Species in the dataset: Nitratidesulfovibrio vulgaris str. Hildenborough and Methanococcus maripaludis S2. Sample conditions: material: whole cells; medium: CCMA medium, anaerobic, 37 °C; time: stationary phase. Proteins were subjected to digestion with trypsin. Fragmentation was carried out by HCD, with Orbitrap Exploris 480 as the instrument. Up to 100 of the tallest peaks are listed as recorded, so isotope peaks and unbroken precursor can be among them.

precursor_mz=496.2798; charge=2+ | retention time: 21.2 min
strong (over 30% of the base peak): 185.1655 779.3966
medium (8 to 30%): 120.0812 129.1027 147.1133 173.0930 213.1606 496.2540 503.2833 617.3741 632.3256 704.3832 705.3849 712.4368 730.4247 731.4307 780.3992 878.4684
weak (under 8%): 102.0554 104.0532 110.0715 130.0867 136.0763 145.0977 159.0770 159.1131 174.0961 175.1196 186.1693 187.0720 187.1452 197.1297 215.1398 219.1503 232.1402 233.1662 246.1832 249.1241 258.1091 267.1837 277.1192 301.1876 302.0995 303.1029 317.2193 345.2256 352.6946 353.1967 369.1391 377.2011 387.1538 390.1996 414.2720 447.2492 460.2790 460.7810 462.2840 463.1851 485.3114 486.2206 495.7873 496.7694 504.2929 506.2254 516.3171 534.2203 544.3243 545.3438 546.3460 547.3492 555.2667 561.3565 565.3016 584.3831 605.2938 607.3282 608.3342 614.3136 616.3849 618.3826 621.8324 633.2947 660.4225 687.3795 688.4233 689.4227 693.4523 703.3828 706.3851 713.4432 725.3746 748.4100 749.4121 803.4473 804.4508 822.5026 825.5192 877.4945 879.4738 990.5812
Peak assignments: 147.1133: y1 +K | 246.1832: y2 +V | 317.2193: y3 +A | 503.2833: y5 +GE | 632.3256: y6 +E | 779.3966: y7 +F | 390.1996: y7^2+ | 878.4684: y8 +V | 213.1606: b2 +IV | 129.1027: y1-18 | 130.0867: y1-17 | 614.3136: y6-18 | 185.1655: a2 | 159.0770: int. EG-28 | 187.0720: int. EG | 249.1241: int. FE-28 | 258.1091: int. GEA | 277.1192: int. FE | 387.1538: int. EGEA | 463.1851: int. FEGE | 102.0554: E immonium | 120.0812: F immonium | 186.1693: a2 13C | 780.3992: y7 13C | 879.4738: y8 13C
ID: IVFEGEAVK
Confidence: near certain, 99%
Lower-ranked matches: n/a
Molecular formula: C46H74N10O14; Share of listed intensity explained: 52%; Bond coverage: 7 of 8; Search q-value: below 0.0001; Taxon: Methanococcus maripaludis; Precursor neutral mass: 990.545 Da
Likely interfering peptide: PKHVVVIGAVALGPK/3 at m/z 495.65, with 301.1876: y3 | 414.2720: y4 | 462.2840: b4 | 485.3114: y5 | 561.3565: b5 | 660.4225: b6 | 712.4368: y8 | 825.5192: y9